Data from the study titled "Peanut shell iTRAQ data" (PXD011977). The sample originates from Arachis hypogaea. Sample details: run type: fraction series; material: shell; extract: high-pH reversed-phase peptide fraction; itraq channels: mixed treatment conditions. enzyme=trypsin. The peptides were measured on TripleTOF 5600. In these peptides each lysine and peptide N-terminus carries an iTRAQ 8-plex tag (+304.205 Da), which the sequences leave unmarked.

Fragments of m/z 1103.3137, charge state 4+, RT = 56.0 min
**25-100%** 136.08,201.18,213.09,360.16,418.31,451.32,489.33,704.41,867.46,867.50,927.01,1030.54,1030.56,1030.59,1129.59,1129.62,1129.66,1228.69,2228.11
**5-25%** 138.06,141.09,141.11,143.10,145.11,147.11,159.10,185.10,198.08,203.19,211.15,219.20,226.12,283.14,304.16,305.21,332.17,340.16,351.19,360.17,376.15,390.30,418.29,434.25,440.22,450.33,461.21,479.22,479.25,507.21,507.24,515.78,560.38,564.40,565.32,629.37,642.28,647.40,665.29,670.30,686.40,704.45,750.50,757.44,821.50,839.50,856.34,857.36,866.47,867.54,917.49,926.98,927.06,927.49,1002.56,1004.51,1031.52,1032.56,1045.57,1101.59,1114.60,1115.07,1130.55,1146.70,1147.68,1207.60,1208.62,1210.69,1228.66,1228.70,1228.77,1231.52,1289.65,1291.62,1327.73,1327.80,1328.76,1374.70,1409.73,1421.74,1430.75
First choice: IAASGYYVVVPDFFYGEPYDPQNPNRPIGEWLK
Reliability: 99%
Alternative assignments: none close
PTMs: only the fixed ones; Chemical formula: C195[13C]14H301N47[15N]2O56; Theoretical neutral mass: 4409.2622 Da; Mass error: -8.3 ppm; Matched intensity: 40%; Backbone bonds with an ion: 17 of 32; Measured neutral mass: 4409.226 Da; Residues whose order the peaks leave open: P11-Y15, G16-E17, P18-D20, P21-N23, P24-R26, P27-W31
Fragment matches:
| m/z | ion |
|---|---|
| 136.08 | imm Y |
| 867.50 | b6 |
| 704.41 | b5 |
| 927.01 | y13^2+ |
| 1129.62 | b8 |
| 451.32 | y1 |
| 1030.54 | b7 |
| 1228.69 | b9 |
| 489.33 | b2 |
| 1129.66 | y7-NH3 |
| 418.29 | b1 |
| 560.38 | b3 |
| 647.40 | b4 |
| 1327.73 | b10 |
| 686.40 | b5-H2O |
| 305.21 | cleaved tag |
| 565.32 | y7-NH3^2+ |
| 1114.60 | y16^2+ |
| 564.40 | y2 |
| 340.16 | int(PQN) |
| 1207.60 | y18^2+ |
| 757.44 | y10^2+ |
| 390.30 | a1 |
| 1146.70 | y7 |
| 1210.69 | b9-H2O |